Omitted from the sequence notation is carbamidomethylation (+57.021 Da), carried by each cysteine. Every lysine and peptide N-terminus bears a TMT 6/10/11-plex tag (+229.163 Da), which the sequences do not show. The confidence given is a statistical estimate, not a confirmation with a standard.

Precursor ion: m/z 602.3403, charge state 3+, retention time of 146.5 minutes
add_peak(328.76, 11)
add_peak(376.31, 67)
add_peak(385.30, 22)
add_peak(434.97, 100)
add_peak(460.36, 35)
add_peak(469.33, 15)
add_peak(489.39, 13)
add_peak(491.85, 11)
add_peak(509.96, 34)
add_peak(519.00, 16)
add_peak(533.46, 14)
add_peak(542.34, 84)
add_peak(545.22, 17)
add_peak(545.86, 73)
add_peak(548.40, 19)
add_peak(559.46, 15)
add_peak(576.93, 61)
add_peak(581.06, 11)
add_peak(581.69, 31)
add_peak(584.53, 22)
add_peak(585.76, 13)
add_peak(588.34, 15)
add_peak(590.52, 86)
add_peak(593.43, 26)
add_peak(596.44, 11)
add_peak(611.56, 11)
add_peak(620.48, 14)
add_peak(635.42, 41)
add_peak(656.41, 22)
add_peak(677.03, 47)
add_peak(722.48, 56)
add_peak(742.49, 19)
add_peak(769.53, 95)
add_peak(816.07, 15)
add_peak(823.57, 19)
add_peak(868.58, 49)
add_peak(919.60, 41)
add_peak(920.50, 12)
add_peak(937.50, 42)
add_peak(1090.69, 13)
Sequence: TLDPLVNTSSLIM[Oxidation]R - very strong
Modifications: oxidation on M13; Formula: C75[13C]4H138N19[15N]O25S; Monoisotopic mass: 1803.9967 Da; Mass error: +1.3 ppm; Intensity explained: 53%; Protein: Cytosolic carboxypeptidase 1 (AGTPBP1, Q9UPW5); Protein positions: 310-323; Taxon: Homo sapiens; Measured neutral mass: 1803.999 Da
Peak identities: y4 = 548.40, y5 +S = 635.42, y6 +S = 722.48, y7 +T = 823.57, y8 +N = 937.50, y8++ = 469.33, y9++ +V = 519.00, b3 +TLD = 559.46, b4 +P = 656.41, b4++ = 328.76, b5 +L = 769.53, b5++ = 385.30, b6 +V = 868.58, b7++ +N = 491.85, b8++ +T = 542.34, b12++ = 742.49, b13++ +M[Oxidation] = 816.07, b8-H2O++ = 533.46, b9-H2O++ = 576.93, b10-H2O++ = 620.48, b11-H2O++ = 677.03, p-H2O+++ = 596.44

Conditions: The sample was obtained from Homo sapiens. Sample conditions: run type: fraction series; strain: Jurkat; material: cells; health: T-cell acute lymphoblastic leukemia cell line; time: 4 hours; tmt channels: vehicle (DMSO) x3, ALV1 1 µM, ALV2 1 µM; fraction: 10. The digestion used trypsin. Acquired on Orbitrap Fusion Lumos with CID. Expect fragment mass errors of up to 0.5 m/z.